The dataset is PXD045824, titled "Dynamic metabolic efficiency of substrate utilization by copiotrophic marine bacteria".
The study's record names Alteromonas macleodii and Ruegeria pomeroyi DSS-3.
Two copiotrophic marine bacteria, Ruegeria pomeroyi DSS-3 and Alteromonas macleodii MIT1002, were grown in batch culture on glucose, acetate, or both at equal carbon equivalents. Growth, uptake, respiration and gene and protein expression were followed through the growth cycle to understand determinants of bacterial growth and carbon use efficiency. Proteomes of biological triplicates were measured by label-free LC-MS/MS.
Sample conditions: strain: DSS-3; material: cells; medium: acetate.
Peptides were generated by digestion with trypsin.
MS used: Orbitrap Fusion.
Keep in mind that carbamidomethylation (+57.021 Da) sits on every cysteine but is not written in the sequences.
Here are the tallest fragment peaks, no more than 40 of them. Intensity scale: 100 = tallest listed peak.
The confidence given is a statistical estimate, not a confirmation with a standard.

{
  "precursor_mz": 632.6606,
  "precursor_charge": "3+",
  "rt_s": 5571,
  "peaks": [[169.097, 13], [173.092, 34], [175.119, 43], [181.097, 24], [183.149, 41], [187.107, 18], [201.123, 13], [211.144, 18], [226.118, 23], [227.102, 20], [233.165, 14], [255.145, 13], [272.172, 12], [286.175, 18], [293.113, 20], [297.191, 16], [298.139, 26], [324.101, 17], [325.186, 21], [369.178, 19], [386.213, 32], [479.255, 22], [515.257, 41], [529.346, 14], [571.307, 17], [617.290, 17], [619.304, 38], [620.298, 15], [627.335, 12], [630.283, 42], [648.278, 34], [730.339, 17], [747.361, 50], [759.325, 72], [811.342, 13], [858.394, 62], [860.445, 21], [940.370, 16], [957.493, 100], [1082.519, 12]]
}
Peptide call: TALVDAPEAAPIQSELDR, probability 90%
Modified residues: none
Theoretical neutral mass: 1894.9636 Da
Explained intensity: 38%
Bonds covered: 8 of 17
Protein: Hydroxyacylglutathione hydrolase (gloB, Q5LNN5)
Protein positions: 27-44
Observed mass: 1894.960 Da
Order not fixed by the main ion series: T1-A2, V4-A6, P7-A10, S14-D17
Peak identities: 175.119: y_1; 619.304: y_5; 747.361: y_6; 860.445: y_7; 957.493: y_8; 479.255: y_8++; 173.092: b_2; 286.175: b_3; 571.307: b_6; 730.339: y_6-NH3; 298.139: internal APE; 369.178: internal APEA
Probable second peptide in the scan: YCPAGVYEVVEDEGGPR (3+, m/z 632.95): 272.172: y_2; 324.101: b_2; 386.213: y_4; 515.257: y_5; 630.283: y_6; 648.278: b_6; 759.325: y_7; 811.342: b_7; 858.394: y_8